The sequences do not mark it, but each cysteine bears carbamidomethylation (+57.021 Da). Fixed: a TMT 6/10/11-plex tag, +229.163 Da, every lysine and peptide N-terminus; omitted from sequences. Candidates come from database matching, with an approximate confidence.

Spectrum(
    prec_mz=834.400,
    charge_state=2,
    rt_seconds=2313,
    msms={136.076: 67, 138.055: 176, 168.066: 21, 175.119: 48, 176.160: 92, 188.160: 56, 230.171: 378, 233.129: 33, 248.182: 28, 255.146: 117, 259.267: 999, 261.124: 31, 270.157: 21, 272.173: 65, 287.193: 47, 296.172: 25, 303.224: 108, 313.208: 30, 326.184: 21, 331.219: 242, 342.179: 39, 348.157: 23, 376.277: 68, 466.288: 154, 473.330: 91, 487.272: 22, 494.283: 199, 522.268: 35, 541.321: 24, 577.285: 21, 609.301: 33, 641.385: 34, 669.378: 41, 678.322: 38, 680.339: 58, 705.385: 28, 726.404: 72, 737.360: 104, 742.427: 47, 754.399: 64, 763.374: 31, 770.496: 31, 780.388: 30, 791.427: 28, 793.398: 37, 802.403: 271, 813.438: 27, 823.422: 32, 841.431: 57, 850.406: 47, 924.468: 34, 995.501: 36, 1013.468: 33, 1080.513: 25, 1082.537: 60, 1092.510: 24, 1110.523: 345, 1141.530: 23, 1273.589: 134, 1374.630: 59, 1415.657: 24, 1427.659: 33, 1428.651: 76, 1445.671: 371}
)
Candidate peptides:
1. TYPYSM(+15.99)ASYSPR, probability 99%
Mods: oxidation on M6; Matched intensity: 50%; Backbone bonds with an ion: 9 of 11; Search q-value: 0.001; Source protein: Spore coat protein GerQ (gerQ, P39620); Residues whose order the peaks leave open: P3-Y4, Y9-S10
Annotation: 136.076 -> Y immonium, 175.119 -> y1, 230.171 -> whole tag, 255.146 -> y2-NH3, 272.173 -> y2, 303.224 -> a1, 331.219 -> b1, 342.179 -> y3-NH3, 348.157 -> int(PYS), 466.288 -> a2, 494.283 -> b2, 522.268 -> y4, 609.301 -> y5, 680.339 -> y6, 726.404 -> a4, 754.399 -> b4, 763.374 -> y7-CH4SO, 802.403 -> p-CH4SO^2, 813.438 -> a5, 823.422 -> b5-H2O, 841.431 -> b5, 850.406 -> y8-CH4SO, 924.468 -> b6-CH4SO, 995.501 -> b7-CH4SO, 1013.468 -> y9-CH4SO, 1082.537 -> b8-CH4SO, 1110.523 -> y10-CH4SO, 1273.589 -> y11-CH4SO

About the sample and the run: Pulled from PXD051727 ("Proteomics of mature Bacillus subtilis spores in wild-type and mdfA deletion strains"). The sample was sourced from Bacillus subtilis PY79. Sample details: strain: PY79; material: mature spores; extract: high pH reversed-phase peptide fraction; fraction: 3. Proteolysis was carried out with trypsin. Spectrometer: Orbitrap Fusion.